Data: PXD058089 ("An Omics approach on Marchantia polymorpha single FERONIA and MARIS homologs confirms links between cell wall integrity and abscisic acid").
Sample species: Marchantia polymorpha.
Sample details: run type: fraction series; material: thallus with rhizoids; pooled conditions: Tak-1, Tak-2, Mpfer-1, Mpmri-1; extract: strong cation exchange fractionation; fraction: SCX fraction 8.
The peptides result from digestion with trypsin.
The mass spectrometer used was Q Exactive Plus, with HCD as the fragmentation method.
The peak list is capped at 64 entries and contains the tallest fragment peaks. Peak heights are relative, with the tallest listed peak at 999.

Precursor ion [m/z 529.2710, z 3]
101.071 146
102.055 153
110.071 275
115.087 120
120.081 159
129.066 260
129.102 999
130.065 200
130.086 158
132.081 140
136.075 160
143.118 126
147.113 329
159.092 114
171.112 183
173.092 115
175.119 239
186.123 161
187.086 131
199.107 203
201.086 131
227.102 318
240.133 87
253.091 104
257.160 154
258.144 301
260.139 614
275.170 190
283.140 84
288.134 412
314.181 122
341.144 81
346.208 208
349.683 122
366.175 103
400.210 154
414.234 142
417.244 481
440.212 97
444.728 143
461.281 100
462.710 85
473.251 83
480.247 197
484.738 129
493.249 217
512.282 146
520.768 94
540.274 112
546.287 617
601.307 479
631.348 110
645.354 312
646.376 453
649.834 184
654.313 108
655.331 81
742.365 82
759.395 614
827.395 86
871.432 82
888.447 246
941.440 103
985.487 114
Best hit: TWKGQPENVEAAQK (prob. 99%)
PTMs: none
Elemental formula: C69H108N20O23
Matched intensity: 70%
Backbone bonds with an ion: 11 of 13
Protein: Fructose-bisphosphate aldolase (AXG93_4542s1060, A0A176W271)
Protein positions: 348-361
Neutral mass: 1584.791 Da
Stretches of unproven order: T1-W2, K3-G4
Peak identities: Q immonium at 101.071 | E immonium at 102.055 | y1-18 at 129.102 | y1-17 at 130.086 | y1 at 147.113 | W immonium at 159.092 | int EA-28 at 173.092 | int KG at 186.123 | int PE-28 at 199.107 | int EA at 201.086 | int PE at 227.102 | y2-18 at 257.160 | y2-17 at 258.144 | a2 at 260.139 | y2 at 275.170 | int GQP at 283.140 | b2 at 288.134 | y6-18^2+ at 314.181 | int PEN at 341.144 | y3 at 346.208 | b6^2+ at 349.683 | y4 at 417.244 | int PENV at 440.212 | y8^2+ at 444.728 | b8-17^2+ at 462.710 | b4 at 473.251 | y9-17^2+ at 484.738 | y9^2+ at 493.249 | b9^2+ at 520.768 | y5 at 546.287 | b5 at 601.307 | y6 at 645.354 | y12^2+ at 649.834 | y7-17 at 742.365 | y7 at 759.395 | b7 at 827.395 | y8 at 888.447 | b8 at 941.440 | y9 at 985.487